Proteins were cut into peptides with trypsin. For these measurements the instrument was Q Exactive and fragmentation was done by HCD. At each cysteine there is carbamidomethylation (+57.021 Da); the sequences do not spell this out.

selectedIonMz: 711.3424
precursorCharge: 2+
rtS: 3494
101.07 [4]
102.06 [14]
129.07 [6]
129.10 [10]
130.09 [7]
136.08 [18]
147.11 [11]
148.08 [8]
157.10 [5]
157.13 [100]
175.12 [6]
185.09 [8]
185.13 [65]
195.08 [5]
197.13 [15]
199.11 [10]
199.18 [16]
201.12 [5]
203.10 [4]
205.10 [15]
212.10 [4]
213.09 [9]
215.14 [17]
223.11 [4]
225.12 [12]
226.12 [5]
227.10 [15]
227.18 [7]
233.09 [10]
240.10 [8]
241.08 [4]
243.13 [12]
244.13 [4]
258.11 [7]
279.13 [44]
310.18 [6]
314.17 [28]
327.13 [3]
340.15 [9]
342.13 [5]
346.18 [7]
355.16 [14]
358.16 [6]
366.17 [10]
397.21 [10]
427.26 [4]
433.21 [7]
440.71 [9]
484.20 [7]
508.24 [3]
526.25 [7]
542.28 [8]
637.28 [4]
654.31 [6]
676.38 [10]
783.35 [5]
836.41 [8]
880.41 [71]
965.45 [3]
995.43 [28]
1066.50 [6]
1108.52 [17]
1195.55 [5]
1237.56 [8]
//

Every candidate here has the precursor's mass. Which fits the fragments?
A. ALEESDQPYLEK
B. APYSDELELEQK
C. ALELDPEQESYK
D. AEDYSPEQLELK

C (ALELDPEQESYK).

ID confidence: confident
Ion assignments: imm(Q) at 101.07, imm(E) at 102.06, y1-H2O at 129.10, y1-NH3 at 130.09, imm(Y) at 136.08, y1 at 147.11, a2 at 157.13, DP-CO internal at 185.09, b2 at 185.13, PE-CO internal at 199.11, DP internal at 213.09, LE-CO internal at 215.14, LE-H2O internal at 225.12, PE internal at 227.10, EQ-H2O internal at 240.10, LE internal at 243.13, EQ internal at 258.11, y2 at 310.18, b3 at 314.17, ELD-H2O internal at 340.15, DPE internal at 342.13, PEQ internal at 355.16, ELD internal at 358.16, y3 at 397.21, b4 at 427.26, y7(2+) at 440.71, PEQE internal at 484.20, y4-H2O at 508.24, y4 at 526.25, b5 at 542.28, y5-NH3 at 637.28, y5 at 654.31, y6 at 783.35, y7 at 880.41, y8 at 995.43, y9 at 1108.52, y10 at 1237.56